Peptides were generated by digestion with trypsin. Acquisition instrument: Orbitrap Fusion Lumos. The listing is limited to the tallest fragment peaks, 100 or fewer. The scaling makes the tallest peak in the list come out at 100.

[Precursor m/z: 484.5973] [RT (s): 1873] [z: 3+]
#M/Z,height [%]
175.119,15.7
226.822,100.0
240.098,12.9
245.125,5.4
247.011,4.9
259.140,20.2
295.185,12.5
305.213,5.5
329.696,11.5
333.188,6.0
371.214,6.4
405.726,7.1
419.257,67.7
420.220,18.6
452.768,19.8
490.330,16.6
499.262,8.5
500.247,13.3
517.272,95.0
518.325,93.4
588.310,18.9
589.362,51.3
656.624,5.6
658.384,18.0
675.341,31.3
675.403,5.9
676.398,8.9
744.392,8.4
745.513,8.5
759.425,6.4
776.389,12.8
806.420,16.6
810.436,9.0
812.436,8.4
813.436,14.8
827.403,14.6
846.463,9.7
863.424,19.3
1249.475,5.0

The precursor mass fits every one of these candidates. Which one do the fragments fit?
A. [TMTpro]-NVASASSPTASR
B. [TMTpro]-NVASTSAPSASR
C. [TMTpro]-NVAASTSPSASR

The answer is B.

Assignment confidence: confident, 99%
Marked peaks: 175.119 = y1+ | 245.125 = y2-NH3+ | 259.140 = y5++ | 305.213 = intact tag | 333.188 = y3+ | 419.257 = b1+ | 420.220 = y4+ | 490.330 = a2+ | 499.262 = y5-H2O+ | 500.247 = y5-NH3+ | 517.272 = y5+ | 518.325 = b2+ | 588.310 = y6+ | 589.362 = b3+ | 658.384 = b4-H2O+ | 675.341 = y7+ | 676.398 = b4+ | 759.425 = b5-H2O+ | 776.389 = y8+ | 846.463 = b6-H2O+ | 863.424 = y9+